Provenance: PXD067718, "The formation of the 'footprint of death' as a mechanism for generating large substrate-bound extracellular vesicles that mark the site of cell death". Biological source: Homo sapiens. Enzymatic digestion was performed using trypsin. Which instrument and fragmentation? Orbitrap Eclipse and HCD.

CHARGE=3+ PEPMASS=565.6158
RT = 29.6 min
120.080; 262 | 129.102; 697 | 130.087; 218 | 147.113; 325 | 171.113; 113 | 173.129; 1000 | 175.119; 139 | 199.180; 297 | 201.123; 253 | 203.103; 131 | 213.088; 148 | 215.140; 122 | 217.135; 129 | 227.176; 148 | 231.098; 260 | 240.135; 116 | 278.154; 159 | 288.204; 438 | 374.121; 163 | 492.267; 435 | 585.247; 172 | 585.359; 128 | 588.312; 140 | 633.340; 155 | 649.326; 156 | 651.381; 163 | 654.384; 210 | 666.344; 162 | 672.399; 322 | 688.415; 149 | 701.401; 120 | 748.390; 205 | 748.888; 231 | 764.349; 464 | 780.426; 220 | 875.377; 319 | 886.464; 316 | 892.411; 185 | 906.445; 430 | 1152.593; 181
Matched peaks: 147.113 (y1), 278.154 (y2), 649.326 (y5), 764.349 (y6), 892.411 (y7), 585.359 (b5), 672.399 (b6), 129.102 (y1-H2O), 130.087 (y1-NH3), 875.377 (y7-NH3), 654.384 (b6-H2O), 374.121 (int. DEE)
Call: KLTELSMQDEELMK (high)
Modified residues: none | Formula: C71H123N17O26S2 | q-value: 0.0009 | From protein: Mitochondrial import inner membrane translocase subunit Tim10 (TIMM10, P62072) | Position in protein: 68-81 | Species: Homo sapiens | Order not fixed by the main ion series: K1-L5, E10-L12